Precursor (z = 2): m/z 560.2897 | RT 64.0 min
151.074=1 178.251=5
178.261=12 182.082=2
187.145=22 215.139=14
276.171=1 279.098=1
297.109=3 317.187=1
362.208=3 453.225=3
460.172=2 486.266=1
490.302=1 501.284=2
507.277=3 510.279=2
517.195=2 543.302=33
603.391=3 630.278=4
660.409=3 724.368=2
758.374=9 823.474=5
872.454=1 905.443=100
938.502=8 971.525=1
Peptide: TLFKIGYDY
Confidence: confident
Molecular formula: C55H78N10O15
Monoisotopic mass: 1118.5648 Da
Mass error: +0.0 ppm
Bonds covered: 7 of 8
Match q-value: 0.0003
Organism: Homo sapiens
Fragment annotation:
y7 905.443
a2 187.145
b2 215.139
y6 758.374
b8 938.502
b7 823.474
y5 630.278
b5 603.391
y2 297.109
b6 660.409
b3 362.208
y7 2+ 453.225
y4 517.195
y3 460.172
y1 182.082
b4 490.302
y2-H2O 279.098
internal-FK 276.171

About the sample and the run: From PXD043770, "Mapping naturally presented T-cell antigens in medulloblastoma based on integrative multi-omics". The sample under study is from Homo sapiens. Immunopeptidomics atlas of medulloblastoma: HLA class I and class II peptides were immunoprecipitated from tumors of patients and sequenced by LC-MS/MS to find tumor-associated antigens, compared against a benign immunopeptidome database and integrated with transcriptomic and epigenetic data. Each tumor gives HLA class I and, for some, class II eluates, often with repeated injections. Conditions of this sample: material: brain tumor tissue; clinical group: medulloblastoma; extract: HLA class I immunoprecipitation (W6/32). A protease was not used on the sample before the peptides were measured. Mass spectrometer Orbitrap Fusion Lumos, fragmentation CID.